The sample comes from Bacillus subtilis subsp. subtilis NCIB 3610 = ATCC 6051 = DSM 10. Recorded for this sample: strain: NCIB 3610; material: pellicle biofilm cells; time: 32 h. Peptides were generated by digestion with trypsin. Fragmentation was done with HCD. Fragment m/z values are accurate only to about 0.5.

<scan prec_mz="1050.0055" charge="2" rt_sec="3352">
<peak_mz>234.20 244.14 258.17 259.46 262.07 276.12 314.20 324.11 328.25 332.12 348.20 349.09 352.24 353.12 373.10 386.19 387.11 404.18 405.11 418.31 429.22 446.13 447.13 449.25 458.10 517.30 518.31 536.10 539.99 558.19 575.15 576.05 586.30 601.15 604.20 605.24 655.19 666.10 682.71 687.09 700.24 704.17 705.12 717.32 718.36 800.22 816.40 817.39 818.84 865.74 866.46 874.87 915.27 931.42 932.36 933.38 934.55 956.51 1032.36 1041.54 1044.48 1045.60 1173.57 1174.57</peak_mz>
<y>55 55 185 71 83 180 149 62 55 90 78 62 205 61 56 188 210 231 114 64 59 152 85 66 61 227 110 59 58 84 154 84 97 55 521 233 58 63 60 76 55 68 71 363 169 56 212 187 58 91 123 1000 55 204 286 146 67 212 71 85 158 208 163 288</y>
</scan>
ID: MGYPSFNEELDVLSLQEK 99%
Intensity explained: 51%
Bond coverage: 12 of 17
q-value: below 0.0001
Protein match: Uncharacterized protein YeaC (yeaC, P94474)
Position in protein: 175-192
Measured neutral mass: 2097.996 Da
Stretches of unproven order: M1-Y3, F6-E8, E17-K18
Identified fragments: y2-H2O at 258.17, y2 at 276.12, a3 at 324.11, y3-H2O at 386.19, y3-NH3 at 387.11, y3 at 404.18, b4 at 449.25, y4 at 517.30, b5 at 536.10, y5-H2O at 586.30, y5 at 604.20, y5 isotope at 605.24, a6 at 655.19, y6 at 717.32, y6 isotope at 718.36, y7 at 816.40, y15 2+ at 874.87, y8 at 931.42, y9 at 1044.48, y10 at 1173.57